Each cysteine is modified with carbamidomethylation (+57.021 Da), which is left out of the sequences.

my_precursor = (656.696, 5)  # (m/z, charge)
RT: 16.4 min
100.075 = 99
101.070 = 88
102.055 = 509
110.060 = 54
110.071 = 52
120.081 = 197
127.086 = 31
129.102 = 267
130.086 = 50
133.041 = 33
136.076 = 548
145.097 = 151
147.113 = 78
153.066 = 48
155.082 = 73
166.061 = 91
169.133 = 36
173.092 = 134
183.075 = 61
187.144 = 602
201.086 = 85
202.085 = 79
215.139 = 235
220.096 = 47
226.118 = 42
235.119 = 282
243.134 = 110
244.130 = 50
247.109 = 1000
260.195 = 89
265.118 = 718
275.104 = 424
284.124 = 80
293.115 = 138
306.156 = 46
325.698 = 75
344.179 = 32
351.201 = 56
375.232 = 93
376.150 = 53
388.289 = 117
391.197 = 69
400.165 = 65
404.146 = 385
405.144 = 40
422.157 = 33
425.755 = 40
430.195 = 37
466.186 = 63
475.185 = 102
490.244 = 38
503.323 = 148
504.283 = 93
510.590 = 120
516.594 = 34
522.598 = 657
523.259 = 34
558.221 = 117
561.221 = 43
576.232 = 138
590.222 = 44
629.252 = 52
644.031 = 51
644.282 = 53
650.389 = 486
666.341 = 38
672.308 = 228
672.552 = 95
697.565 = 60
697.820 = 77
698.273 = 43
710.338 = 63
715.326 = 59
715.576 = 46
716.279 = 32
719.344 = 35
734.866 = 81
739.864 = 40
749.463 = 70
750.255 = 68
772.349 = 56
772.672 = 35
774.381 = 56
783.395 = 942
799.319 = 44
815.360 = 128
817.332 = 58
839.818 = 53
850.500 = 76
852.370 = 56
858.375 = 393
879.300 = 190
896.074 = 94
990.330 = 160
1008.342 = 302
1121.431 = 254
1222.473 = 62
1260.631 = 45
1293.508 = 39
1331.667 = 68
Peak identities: {"147.113": "y1 +K", "260.195": "y2 +L", "388.289": "y3 +K", "503.323": "y4 +D", "650.389": "y5 +F", "325.698": "y5++", "749.463": "y6 +V", "375.232": "y6++", "850.500": "y7 +T", "425.755": "y7++", "1260.631": "y10 +CYS", "1331.667": "y11 +A", "666.341": "y11++", "734.866": "y12++ +H", "490.244": "y12+++", "783.395": "y13++ +P", "522.598": "y13+++", "772.349": "y19+++", "815.360": "y20+++ +E", "858.375": "y21+++ +E", "896.074": "y22+++ +L", "293.115": "b2 +EY", "422.157": "b3 +E", "129.102": "y1-H2O", "130.086": "y1-NH3", "774.381": "y13-H2O++", "275.104": "b2-H2O", "404.146": "b3-H2O", "475.185": "b4-H2O", "576.232": "b5-H2O", "102.055": "a1", "265.118": "a2", "145.097": "int AT-CO", "155.082": "int AT-H2O", "173.092": "int AT", "183.075": "int EA-H2O", "187.144": "int TL-CO", "201.086": "int EA", "215.139": "int TL", "235.119": "int PH", "243.134": "int LE", "244.130": "int KD", "306.156": "int PHA", "391.197": "int FDK", "430.195": "int AKDD", "466.186": "int PHAC", "504.283": "int FDKL", "629.252": "int PHACY", "716.279": "int PHACYS", "110.071": "Imm-H", "120.081": "Imm-F", "136.076": "Imm-Y"}
Suggested sequence: EYEATLEECCAKDDPHACYSTVFDKLK, very high
Calculated monoisotopic mass: 3278.4206 Da
Backbone bonds with an ion: 17 of 26
Protein: Albumin (ALB, P02769)
Protein's organism: Bos taurus
Neutral mass: 3278.444 Da
Residues whose order the peaks leave open: E1-Y2, A4-T5, C9-D14, C18-S20

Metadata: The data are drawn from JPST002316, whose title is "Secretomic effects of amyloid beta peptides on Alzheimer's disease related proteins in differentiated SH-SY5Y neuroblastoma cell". The origin of the sample is Homo sapiens. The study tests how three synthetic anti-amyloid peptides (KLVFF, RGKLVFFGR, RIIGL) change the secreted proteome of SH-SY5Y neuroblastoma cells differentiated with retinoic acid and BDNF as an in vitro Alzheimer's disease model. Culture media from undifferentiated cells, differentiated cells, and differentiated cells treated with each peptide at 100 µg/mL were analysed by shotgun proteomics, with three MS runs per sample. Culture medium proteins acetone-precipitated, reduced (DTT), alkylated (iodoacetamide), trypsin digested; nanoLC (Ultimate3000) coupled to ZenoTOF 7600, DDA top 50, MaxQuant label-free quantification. Experimental condition: strain: SH-SY5Y; material: culture medium (secretome); differentiation: retinoic acid and BDNF; dose: 100 µg/mL; medium: DMEM with 10% FBS; method: nanoLC ZenoTOF 7600 DDA. Proteins were proteolysed with trypsin. The data were collected using HCD fragmentation.